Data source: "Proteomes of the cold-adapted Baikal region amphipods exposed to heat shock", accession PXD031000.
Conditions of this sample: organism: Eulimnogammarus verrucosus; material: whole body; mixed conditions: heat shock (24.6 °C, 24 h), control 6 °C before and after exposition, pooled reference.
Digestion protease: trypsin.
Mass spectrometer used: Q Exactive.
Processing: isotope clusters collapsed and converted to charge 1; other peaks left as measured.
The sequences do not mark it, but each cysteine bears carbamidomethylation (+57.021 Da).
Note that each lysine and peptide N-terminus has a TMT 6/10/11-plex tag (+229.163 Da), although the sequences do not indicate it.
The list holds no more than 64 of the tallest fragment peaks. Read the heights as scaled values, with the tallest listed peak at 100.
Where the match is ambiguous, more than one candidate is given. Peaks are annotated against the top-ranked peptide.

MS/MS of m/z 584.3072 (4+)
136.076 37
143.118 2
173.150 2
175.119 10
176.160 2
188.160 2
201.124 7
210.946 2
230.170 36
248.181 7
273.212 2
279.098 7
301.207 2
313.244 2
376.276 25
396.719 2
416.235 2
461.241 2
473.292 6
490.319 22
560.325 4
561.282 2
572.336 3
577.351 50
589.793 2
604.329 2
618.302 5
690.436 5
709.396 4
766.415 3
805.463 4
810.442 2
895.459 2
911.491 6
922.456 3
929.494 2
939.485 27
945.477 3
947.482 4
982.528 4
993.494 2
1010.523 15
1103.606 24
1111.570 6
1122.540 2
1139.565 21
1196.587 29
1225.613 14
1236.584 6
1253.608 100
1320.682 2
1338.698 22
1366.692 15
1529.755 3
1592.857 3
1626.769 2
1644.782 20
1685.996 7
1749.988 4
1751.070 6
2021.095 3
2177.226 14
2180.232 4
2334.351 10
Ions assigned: y1 +K at 376.276, y2 +N at 490.319, y3 +S at 577.351, y4 +I at 690.436, y5 +D at 805.463, b3 +RGE at 572.336, b4 +H at 709.396, b5 +T at 810.442, b6 +E at 939.485, b7 +A at 1010.523, b8 +E at 1139.565, b9 +G at 1196.587, b10 +G at 1253.608, b11 +I at 1366.692, b12 +Y at 1529.755, b13 +D at 1644.782, y2-NH3 at 473.292, y3-NH3 at 560.325, b5-H2O^2 at 396.719, b6-NH3 at 922.456, b6-H2O^2 at 461.241, b7-NH3 at 993.494, b8-NH3 at 1122.540, b8-H2O^2 at 561.282, b9-H2O^2 at 589.793, b10-NH3 at 1236.584, b10-H2O^2 at 618.302, b13-H2O at 1626.769, a6 at 911.491, a7 at 982.528, a8 at 1111.570, a10 at 1225.613, a11 at 1338.698, int(IS) at 201.124, int(YD) at 279.098, immonium Y at 136.076, cleaved tag at 230.170
Sequence: RGEHTEAEGGIYDISNK, 99%
Modifications: only the fixed ones; Elemental formula: C94[13C]8H162N26[15N]2O34; Calculated monoisotopic mass: 2333.2017 Da; Precursor error: -0.9 ppm; Cleavages seen: 14 of 16; Specificity: one end was not made by the enzyme